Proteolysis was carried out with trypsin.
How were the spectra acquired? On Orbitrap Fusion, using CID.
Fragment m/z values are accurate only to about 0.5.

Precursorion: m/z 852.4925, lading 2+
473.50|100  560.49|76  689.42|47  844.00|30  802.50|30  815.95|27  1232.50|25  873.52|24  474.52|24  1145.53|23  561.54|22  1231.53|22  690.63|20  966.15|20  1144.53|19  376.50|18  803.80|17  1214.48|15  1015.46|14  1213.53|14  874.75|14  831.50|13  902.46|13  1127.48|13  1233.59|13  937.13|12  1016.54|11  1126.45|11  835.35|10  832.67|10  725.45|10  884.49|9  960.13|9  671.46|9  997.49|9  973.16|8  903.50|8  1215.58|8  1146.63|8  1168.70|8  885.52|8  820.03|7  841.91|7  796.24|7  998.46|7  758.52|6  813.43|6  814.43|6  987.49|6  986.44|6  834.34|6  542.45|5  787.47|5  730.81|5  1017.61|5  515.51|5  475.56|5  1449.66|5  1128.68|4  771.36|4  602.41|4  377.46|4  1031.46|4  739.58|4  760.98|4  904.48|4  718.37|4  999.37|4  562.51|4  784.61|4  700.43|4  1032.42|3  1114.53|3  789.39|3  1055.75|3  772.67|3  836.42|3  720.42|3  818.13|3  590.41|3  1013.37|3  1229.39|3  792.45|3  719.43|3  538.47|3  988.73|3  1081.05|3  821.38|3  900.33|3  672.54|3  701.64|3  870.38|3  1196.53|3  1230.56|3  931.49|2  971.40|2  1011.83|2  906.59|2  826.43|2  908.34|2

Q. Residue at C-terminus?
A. The residue is lysine (K).

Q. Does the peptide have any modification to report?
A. Yes, report a TMT 6/10/11-plex tag on K13.

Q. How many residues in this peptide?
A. The peptide has 13 residues.

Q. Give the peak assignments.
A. 376.50 [y1], 377.46 [y1 13C], 473.50 [y2], 474.52 [y2 13C], 542.45 [y3-H2O], 560.49 [y3], 561.54 [y3 13C], 590.41 [b5], 671.46 [y4-H2O], 689.42 [y4], 700.43 [b6-H2O], 718.37 [b6], 802.50 [y5], 813.43 [b7-H2O], 831.50 [b7], 873.52 [y6], 884.49 [b8-H2O], 902.46 [b8], 903.50 [b8 13C], 997.49 [b9-H2O], 1015.46 [b9], 1016.54 [b9 13C], 1127.48 [b10-NH3], 1144.53 [b10], 1213.53 [b11-H2O], 1231.53 [b11]

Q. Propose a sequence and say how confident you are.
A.
- ILTFDQLALESPK[+229.1629] [99%]

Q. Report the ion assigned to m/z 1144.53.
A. The identity of the m/z 1144.53 peak is b10: the first 10 residues (ILTFDQLALE), charge 1+.

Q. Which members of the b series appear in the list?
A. b5, b6, b7, b8, b9, b10 and b11.